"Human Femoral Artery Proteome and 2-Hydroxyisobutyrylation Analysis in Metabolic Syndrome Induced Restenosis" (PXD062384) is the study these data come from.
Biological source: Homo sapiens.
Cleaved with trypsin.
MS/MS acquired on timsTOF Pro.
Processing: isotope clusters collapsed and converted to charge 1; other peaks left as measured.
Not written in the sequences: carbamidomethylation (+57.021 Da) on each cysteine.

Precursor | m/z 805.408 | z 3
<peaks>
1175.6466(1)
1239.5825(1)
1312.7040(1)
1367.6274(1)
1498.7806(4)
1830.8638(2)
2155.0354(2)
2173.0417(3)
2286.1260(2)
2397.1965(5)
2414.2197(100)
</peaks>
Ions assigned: 1175.6466 (y10) | 1239.5825 (b10) | 1312.7040 (y11) | 1367.6274 (b11) | 1498.7806 (y12) | 2155.0354 (b18) | 2173.0417 (y18) | 2286.1260 (y19) | 2414.2197 (precursor)
Sequence: KIN[+0.9840]ESTQNWHQLENIGNFIK
Certainty: 45%
Lower-ranked matches: KINESTQN[+0.9840]WHQLENIGNFIK [30%]; KINESTQ[+0.9840]NWHQLENIGNFIK [10%]
Protein: Calponin-1 (CNN1, P51911)
Location: 74-93
Taxon: Homo sapiens